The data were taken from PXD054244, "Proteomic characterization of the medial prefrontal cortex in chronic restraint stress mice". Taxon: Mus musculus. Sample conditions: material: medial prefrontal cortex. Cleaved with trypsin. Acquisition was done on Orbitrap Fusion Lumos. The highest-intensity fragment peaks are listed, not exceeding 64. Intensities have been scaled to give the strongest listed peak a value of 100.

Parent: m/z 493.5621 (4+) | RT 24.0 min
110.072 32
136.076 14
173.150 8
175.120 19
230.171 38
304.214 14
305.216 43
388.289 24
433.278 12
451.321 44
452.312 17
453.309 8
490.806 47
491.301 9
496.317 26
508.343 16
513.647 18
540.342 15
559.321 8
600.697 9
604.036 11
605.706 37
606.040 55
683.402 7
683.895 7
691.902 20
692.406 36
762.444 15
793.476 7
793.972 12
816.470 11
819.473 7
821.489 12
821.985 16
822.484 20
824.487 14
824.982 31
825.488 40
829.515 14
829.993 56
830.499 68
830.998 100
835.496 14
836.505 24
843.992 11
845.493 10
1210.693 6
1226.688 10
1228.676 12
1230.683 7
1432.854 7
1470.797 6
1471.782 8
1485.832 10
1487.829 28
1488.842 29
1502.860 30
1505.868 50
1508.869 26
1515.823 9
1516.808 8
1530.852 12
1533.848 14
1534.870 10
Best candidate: [TMTpro]-QK[TMTpro]DVLGDRK[TMTpro], probability 90%
Modifications: a TMTpro tag on the N-terminus, a TMTpro tag on K2 and a TMTpro tag on K9; Elemental formula: C68[13C]21H154N18[15N]6O24; Error: +5.0 ppm; Backbone bonds with an ion: 5 of 8; Protein match: Unconventional myosin-Va (Myo5a, Q99104); Species: Mus musculus; Precursor neutral mass: 1970.219 Da; Stretches of unproven order: K2-D3, L5-D7
Fragment ions: b3++ 490.806, y1 451.321, whole tag 305.216, y6++ 496.317, y4-NH3 762.444, b4++ 540.342, y2++ 304.214, b1 433.278